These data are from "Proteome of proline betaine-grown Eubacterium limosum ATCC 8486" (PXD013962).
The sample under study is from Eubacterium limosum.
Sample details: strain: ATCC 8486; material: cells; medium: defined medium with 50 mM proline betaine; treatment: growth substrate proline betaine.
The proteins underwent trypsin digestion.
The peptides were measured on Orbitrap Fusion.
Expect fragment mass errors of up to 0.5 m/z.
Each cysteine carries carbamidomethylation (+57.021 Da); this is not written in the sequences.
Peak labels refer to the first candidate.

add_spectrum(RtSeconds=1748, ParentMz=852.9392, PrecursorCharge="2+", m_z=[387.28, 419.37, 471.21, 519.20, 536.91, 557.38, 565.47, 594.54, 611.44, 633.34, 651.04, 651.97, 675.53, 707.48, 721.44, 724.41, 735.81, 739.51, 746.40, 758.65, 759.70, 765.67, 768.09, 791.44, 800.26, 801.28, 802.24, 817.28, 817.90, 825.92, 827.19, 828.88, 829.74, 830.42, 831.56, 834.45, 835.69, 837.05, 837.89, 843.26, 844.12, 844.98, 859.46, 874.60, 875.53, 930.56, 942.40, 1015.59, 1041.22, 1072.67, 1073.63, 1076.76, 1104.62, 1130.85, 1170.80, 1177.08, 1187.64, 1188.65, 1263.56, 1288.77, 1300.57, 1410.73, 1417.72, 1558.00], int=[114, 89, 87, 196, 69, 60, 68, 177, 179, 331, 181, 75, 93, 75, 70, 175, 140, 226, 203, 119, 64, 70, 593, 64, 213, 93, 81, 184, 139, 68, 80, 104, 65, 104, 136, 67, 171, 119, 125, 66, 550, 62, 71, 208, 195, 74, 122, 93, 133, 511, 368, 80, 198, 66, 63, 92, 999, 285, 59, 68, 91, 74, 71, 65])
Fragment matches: y5 (611.44), y6 (739.51), y8 (1015.59), y9 (1072.67), y9^2 (536.91), y10 (1187.64), y10^2 (594.54), y11^2 (651.04), y12^2 (724.41), y13^2 (768.09), b6 (633.34), b12 (1288.77), b13 (1417.72), y6-H2O (721.44), y7-H2O (834.45), b4-H2O (387.28), parent-H2O^2 (844.12), y9 isotope (1073.63), y10 isotope (1188.65)
Top hit: AVSFIN[Deamidated]GYLQGHEIR (firm)
Molecular formula: C77H117N21O23
Precursor mass error: +0.4 ppm
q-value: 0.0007
Observed mass: 1703.864 Da